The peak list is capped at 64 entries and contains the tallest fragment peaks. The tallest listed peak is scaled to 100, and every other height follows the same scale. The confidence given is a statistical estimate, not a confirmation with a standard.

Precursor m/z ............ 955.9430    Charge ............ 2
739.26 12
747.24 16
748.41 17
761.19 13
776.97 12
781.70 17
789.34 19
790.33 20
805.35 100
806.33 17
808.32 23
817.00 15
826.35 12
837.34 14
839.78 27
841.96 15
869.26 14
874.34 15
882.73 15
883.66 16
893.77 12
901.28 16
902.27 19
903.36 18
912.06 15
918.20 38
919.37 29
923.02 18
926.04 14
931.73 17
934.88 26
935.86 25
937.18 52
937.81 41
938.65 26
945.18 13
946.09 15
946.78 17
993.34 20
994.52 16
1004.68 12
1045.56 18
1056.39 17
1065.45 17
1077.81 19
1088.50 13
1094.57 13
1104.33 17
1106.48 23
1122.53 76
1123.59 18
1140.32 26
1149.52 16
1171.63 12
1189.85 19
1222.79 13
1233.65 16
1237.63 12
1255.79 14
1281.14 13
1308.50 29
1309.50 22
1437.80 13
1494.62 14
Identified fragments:
748.41 → y7
805.35 → y8
1065.45 → y10
1122.53 → y11
1308.50 → y12
1494.62 → y14
789.34 → b7
993.34 → b9
1106.48 → b10
1088.50 → b10-H2O
806.33 → y8 M+1
1123.59 → y11 M+1
1309.50 → y12 M+1
Sequence: LESSGEWGFIGSNSDTPK - fairly confident, 90%
PTMs: none
Elemental formula: C83H123N21O31
Calculated mass: 1909.8694 Da
Precursor error: +1.1 ppm
Intensity explained: 29%
Cleavages seen: 7 of 17
From protein: Rieske domain-containing protein (KP509_27G047600, A0A8T2RIS5)
Taxon: Ceratopteris richardii
Order not shown by the fragments: L1-S4, G5-E6, S12-K18

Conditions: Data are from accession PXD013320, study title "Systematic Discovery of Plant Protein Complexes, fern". Sample origin: Ceratopteris richardii. The sample: run type: fraction series; material: frond extract; extract: native extract, size exclusion chromatography. Digestion: trypsin. These spectra were measured on Orbitrap Fusion. MS2 resolution: low (0.5 m/z tolerance).